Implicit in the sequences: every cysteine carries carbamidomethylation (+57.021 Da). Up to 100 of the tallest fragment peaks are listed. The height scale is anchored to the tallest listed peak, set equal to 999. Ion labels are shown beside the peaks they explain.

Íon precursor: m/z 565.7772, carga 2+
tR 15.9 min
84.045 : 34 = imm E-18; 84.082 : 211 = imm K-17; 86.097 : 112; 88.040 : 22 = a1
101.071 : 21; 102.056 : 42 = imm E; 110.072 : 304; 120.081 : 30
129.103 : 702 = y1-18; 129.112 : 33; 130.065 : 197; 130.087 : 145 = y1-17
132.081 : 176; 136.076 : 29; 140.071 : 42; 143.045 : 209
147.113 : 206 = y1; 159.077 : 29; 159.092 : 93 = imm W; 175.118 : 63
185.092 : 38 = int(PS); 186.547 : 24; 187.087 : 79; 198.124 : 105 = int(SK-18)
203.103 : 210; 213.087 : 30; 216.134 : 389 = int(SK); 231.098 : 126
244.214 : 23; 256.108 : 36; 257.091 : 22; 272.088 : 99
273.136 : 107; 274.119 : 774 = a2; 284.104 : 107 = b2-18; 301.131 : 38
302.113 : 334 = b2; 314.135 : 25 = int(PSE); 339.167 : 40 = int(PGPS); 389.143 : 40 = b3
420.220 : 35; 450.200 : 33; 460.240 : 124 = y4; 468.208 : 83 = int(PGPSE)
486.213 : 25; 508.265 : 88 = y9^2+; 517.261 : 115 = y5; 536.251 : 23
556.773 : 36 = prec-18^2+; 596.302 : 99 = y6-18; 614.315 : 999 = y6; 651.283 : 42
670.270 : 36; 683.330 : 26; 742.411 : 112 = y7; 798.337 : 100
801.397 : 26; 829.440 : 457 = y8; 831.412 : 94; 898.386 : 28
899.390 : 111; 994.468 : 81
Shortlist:
1. DWSKPGPSEK 0.99
Elemental formula: C50H75N13O17
Calculated mass: 1129.5404 Da
Precursor error: -0.5 ppm
Protein: Protein-export membrane protein SecF (secF, A1B1X2)
Position in protein: 307-316
Organism: Paracoccus denitrificans
Neutral mass: 1129.540 Da
Residues whose order the peaks leave open: P7-E9

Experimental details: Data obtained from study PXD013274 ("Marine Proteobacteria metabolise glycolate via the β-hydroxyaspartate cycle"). The biological material was derived from Paracoccus denitrificans PD1222. Experimental condition: strain: PD1222; material: cells; time: mid-exponential phase; extract: SDS lysate, tryptic peptides (SP3). The digest was prepared with trypsin. Spectrometer: Q Exactive.